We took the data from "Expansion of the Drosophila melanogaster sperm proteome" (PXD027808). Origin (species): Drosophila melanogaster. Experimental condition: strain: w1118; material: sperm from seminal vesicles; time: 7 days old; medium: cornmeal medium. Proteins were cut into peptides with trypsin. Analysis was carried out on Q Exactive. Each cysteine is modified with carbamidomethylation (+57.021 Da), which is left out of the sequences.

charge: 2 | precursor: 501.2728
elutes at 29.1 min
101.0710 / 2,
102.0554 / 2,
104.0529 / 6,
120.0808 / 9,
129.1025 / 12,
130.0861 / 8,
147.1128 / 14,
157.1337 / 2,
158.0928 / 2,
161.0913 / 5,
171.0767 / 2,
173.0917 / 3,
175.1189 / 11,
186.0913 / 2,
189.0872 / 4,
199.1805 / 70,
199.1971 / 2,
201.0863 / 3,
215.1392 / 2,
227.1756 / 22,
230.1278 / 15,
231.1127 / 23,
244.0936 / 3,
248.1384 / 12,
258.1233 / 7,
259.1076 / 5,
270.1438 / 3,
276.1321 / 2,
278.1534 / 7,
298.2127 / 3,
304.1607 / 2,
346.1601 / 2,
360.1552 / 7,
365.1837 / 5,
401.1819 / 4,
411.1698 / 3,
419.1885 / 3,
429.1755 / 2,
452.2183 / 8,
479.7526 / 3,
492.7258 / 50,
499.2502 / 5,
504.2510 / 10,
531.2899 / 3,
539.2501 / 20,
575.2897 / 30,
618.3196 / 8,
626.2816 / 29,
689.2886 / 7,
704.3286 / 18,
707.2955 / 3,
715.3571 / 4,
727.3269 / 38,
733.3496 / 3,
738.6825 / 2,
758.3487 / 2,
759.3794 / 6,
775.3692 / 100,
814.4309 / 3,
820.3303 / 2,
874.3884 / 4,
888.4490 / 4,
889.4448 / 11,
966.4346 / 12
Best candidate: IIAEANTNR (confidence 99%)
Monoisotopic mass: 1000.5302 Da | Bonds covered: 6 of 8 | Source protein: Protein I'm not dead yet 2 (Indy2, Q9VDQ0) | Residues: 284-292 | Residues the ladder does not order: N6-N8
Fragment ions:
| m/z | ion |
|---|---|
| 102.0554 | imm. E |
| 158.0928 | y(1)-NH3 |
| 173.0917 | int(AE-CO) |
| 175.1189 | y(1) |
| 199.1805 | a(2) |
| 201.0863 | int(AE) |
| 227.1756 | b(2) |
| 298.2127 | b(3) |
| 504.2510 | y(4) |
| 575.2897 | y(5) |
| 704.3286 | y(6) |
| 758.3487 | y(7)-NH3 |
| 775.3692 | y(7) |
| 888.4490 | y(8) |
Probable second peptide in the scan: QFTSSSSMK/2 at m/z 501.73, with y(1) 147.1128, b(2) 276.1321, y(2) 278.1534, y(3) 365.1837, y(4) 452.2183, y(5) 539.2501, y(6) 626.2816, y(7) 727.3269